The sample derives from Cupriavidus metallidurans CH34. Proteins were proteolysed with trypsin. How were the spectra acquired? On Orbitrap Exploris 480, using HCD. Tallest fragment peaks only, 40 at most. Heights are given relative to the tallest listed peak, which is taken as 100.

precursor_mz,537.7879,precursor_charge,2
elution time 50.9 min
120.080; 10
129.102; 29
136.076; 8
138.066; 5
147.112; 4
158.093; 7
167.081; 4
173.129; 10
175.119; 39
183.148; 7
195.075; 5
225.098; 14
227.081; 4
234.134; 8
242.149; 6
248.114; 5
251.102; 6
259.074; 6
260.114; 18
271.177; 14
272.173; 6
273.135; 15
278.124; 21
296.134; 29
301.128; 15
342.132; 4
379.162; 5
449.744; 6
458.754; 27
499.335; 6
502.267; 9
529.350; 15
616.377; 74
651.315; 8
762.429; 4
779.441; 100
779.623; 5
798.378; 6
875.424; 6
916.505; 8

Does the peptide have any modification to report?
No, none to report.

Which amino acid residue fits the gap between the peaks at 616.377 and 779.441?
Delta = 163.064; match: tyrosine (Y) (residue mass 163.063).

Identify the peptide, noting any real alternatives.
ASHYSGAILR - confident, 99%

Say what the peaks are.
175.119	y1
529.350	y5
616.377	y6
779.441	y7
916.505	y8
458.754	y8^2+
502.267	y9^2+
296.134	b3
158.093	y1-17
271.177	y2-17
449.744	y8-18^2+
278.124	b3-18
225.098	internal SH
242.149	internal GAI
251.102	internal YS
273.135	internal HY-28
301.128	internal HY
379.162	internal YSGA
136.076	immonium Y

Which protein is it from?
adenosylhomocysteine nucleosidase (mtnN, Q1LIF6), residues 268 to 277.